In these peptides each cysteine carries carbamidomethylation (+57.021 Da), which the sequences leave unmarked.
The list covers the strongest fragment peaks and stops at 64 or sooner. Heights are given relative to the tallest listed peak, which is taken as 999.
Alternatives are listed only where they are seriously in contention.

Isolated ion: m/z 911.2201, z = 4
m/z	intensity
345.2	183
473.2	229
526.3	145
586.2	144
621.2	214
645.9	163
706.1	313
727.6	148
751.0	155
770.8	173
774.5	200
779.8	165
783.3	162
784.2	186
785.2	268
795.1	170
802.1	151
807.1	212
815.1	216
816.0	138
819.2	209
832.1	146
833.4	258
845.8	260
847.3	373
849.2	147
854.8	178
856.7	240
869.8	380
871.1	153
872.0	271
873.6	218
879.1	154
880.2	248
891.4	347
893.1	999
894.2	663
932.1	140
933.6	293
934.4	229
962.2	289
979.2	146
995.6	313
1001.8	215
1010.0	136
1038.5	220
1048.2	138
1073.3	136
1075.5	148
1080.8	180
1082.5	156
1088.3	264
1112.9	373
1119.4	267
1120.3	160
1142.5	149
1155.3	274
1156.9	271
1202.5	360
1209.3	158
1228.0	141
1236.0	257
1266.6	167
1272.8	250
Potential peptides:
1. CGTEVYKLPPLTAASCIITSGSFILDFNIQGIR - 0.90
Modifications: only the fixed ones
Monoisotopic mass: 3640.8633 Da
Mass error: -3.3 ppm
Intensity explained: 17%
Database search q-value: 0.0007
Stretches of unproven order: C1-P9, P10-S15, C16-I17, I18-T19, S20-F23, F27-N28, G31-R33
Peak assignments: 345.2 (y3), 473.2 (y4), 586.2 (y5), 847.3 (y7), 962.2 (y8), 1075.5 (y9), 891.4 (y16^2), 1048.2 (b9), 795.1 (b15^2), 1038.5 (b19^2), 1228.0 (b23^2), 1142.5 (y21^2 or y31^3)

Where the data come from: Biological source: Pieris rapae rapae. Sample details: health: wild-caught adult male. Peptides were produced with trypsin as the protease. Measured on Orbitrap Fusion Lumos (CID). Fragment m/z values are accurate only to about 0.5.